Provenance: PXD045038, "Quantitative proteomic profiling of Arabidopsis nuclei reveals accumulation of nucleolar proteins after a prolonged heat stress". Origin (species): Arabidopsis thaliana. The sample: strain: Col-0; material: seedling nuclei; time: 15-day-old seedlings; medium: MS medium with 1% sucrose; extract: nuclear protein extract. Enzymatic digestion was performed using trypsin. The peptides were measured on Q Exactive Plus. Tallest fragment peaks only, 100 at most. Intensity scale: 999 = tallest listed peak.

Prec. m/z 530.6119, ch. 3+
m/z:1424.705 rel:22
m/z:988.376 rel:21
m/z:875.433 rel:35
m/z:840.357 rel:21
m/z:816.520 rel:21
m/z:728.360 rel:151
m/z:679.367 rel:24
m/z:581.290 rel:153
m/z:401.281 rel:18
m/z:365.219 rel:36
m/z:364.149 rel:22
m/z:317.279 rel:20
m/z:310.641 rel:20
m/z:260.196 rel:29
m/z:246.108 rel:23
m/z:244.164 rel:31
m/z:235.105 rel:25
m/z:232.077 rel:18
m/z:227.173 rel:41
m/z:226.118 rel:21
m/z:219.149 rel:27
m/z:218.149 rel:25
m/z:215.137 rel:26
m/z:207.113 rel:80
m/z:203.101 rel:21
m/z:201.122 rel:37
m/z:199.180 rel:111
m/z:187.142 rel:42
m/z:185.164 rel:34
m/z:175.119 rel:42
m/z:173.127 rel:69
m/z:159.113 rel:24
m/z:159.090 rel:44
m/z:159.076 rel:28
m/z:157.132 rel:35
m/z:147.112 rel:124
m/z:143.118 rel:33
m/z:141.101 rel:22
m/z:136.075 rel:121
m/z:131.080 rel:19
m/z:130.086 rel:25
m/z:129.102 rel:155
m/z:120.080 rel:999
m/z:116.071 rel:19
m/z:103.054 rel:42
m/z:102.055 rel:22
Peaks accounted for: 147.112 [y1], 218.149 [y2], 365.219 [y3], 581.290 [y5], 728.360 [y6], 875.433 [y7], 227.173 [b2], 129.102 [y1-H2O], 130.086 [y1-NH3], 201.122 [y2-NH3], 199.180 [a2], 131.080 [int(TG-CO)], 159.076 [int(TG)], 187.142 [int(LT-CO)], 207.113 [int(SF-CO)], 215.137 [int(LT)], 235.105 [int(SF)], 246.108 [int(TGS)], 364.149 [int(FSE)], 102.055 [imm(E)], 120.080 [imm(F)]
Putative IDs:
1. ILTGSVGSFFSEFAK (99%)
Modified residues: none
Elemental formula: C75H112N16O22
Calculated monoisotopic mass: 1588.8137 Da
Precursor error: +0.1 ppm
Intensity explained: 73%
Bond coverage: 7 of 14
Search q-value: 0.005
Stretches of unproven order: T3-S8, S11-E12